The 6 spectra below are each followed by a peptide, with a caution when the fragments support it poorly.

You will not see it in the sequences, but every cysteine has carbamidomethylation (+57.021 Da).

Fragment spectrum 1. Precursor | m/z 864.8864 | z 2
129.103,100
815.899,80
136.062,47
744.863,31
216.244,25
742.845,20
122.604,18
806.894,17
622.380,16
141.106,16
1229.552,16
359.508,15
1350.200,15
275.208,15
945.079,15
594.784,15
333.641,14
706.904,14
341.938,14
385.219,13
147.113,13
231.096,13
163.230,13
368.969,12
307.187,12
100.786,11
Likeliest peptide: no reliable match

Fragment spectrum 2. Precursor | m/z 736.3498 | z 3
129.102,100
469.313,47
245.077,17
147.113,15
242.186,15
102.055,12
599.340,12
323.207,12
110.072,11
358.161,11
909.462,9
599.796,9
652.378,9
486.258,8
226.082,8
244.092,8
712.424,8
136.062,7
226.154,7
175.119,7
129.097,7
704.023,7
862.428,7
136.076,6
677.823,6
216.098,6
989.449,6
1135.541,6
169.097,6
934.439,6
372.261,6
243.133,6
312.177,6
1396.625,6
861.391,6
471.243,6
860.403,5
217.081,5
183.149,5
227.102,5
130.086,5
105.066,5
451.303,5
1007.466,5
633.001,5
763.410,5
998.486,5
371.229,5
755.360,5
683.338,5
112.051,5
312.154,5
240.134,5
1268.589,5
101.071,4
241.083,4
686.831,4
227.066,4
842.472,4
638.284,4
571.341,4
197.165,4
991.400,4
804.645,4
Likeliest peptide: not identified

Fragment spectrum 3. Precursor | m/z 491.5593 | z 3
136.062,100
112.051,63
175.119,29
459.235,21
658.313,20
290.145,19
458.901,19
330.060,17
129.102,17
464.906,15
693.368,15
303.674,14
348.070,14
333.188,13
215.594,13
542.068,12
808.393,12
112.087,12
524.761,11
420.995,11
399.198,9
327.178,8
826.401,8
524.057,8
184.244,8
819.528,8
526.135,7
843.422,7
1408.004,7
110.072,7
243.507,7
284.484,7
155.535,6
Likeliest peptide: not identified

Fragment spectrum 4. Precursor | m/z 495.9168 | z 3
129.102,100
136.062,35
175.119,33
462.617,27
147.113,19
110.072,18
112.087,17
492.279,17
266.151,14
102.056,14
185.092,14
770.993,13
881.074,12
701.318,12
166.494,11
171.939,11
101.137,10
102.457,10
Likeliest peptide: no confident match

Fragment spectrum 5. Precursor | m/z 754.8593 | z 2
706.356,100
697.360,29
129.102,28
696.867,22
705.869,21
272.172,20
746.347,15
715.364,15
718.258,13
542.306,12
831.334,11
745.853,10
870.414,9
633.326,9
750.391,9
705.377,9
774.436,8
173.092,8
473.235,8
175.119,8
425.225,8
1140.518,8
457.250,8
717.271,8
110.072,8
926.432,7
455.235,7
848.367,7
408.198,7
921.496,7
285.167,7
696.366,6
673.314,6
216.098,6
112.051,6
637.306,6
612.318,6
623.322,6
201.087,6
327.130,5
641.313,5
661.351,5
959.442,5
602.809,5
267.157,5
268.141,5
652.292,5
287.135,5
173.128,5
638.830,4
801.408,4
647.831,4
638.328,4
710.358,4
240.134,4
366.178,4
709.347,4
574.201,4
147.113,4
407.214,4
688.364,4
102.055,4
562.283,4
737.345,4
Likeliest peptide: unassigned

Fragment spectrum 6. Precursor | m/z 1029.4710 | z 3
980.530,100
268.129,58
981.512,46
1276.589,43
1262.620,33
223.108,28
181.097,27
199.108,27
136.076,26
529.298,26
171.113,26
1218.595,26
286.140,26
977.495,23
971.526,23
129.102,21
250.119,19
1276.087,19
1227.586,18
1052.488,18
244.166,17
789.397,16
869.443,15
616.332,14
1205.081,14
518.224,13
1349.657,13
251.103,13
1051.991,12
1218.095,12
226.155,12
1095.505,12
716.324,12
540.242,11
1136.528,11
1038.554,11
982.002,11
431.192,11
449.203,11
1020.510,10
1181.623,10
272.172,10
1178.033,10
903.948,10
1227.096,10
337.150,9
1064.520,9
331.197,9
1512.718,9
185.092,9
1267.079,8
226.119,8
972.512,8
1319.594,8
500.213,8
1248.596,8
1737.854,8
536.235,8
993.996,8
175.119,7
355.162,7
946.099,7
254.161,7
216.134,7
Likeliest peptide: YSPTSPTYSPTS[Phospho]PKYSPTSPTYSPTSPK
Confidence: 95%
Intensity explained: 53%
Protein match: DNA-directed RNA polymerase II subunit RPB1 (POLR2A, P24928)
Location: 1909-1936
Peak identities: 129.102 is y1-H2O+, 136.076 is immonium Y, 223.108 is a2+, 226.155 is y2-H2O+, 244.166 is y2+, 251.103 is b2+, 268.129 is internal-SPT-H2O, 286.140 is internal-SPT, 331.197 is y3+, 431.192 is b4-H2O+, 449.203 is b4+, 518.224 is b5-H2O+, 529.298 is y5+, 536.235 is b5+, 616.332 is y6+, 716.324 is b7-H2O+, 869.443 is y16++, 903.948 is y17-H3PO4++, 946.099 is y26+++, 977.495 is y9+, 1051.991 is y19++, 1052.488 is y19++ isotope, 1064.520 is y10+, 1095.505 is y20++, 1227.096 is y23-H3PO4++, 1227.586 is y23-H3PO4++ isotope, 1262.620 is y12+, 1267.079 is y23-H2O++, 1276.087 is y23++, 1276.589 is y23++ isotope, 1319.594 is y24++, 1349.657 is y13+, 1512.718 is y14+, 1737.854 is y16+

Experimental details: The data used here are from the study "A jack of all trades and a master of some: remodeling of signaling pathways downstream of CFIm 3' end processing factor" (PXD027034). Organism: Homo sapiens. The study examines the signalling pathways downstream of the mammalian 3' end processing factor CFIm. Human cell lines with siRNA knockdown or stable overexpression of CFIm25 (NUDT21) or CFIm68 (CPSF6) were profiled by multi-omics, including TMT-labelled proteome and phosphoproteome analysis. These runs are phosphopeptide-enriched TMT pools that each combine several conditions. Data acquired on Q Exactive HF.